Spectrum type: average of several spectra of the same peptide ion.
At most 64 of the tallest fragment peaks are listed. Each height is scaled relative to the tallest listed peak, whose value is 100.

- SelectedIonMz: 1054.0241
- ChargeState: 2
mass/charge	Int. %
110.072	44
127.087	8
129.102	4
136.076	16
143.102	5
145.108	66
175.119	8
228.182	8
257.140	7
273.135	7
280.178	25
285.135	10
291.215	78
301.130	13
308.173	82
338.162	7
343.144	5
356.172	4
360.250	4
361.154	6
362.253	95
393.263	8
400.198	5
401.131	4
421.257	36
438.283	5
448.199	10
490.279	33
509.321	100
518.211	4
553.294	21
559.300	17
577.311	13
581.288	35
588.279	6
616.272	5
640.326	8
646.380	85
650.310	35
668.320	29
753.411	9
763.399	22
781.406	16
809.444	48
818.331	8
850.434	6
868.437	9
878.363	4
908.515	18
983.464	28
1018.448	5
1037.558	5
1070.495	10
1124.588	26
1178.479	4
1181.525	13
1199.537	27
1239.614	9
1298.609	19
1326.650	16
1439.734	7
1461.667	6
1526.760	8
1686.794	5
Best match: [+144.1021]-YLC[+57.0215]SLSDSEVYHFAK[+144.1021] [99%]
PTMs: an iTRAQ 4-plex tag on the N-terminus, carbamidomethylation on C3 and an iTRAQ 4-plex tag on K15
Monoisotopic mass: 2106.0336 Da
Share of listed intensity explained: 88%
Source protein: Pyridoxal 5'-phosphate synthase subunit Pdx1 (pdx1, C6KT50)
Organism: Plasmodium falciparum
Explained peaks:
509.321 → y3
362.253 → y2
646.380 → y4
308.173 → b1
291.215 → y1
145.108 → cleaved tag
809.444 → y5
110.072 → imm(H)
421.257 → b2
650.310 → b4-H2O
581.288 → b3
668.320 → b4
983.464 → b7
1199.537 → b9
1124.588 → y8
280.178 → a1
763.399 → b5-H2O
553.294 → a3
1298.609 → b10
908.515 → y6
781.406 → b5
136.076 → imm(Y)
1326.650 → y10
301.130 → YH internal
1181.525 → b9-H2O
285.135 → HF internal
448.199 → YHF internal
1070.495 → b8
868.437 → b6
1239.614 → y9
753.411 → a5
640.326 → a4
1526.760 → y12
393.263 → a2
257.140 → HF-CO internal
273.135 → YH-CO internal
1439.734 → y11
361.154 → LC[+57.0215]S internal
1461.667 → b11
850.434 → b6-H2O
1686.794 → y13
400.198 → VYH internal
343.144 → LC[+57.0215]S-H2O internal
1037.558 → y7
356.172 → HFA internal

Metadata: Species of origin: Plasmodium falciparum. Fragmentation was done with HCD.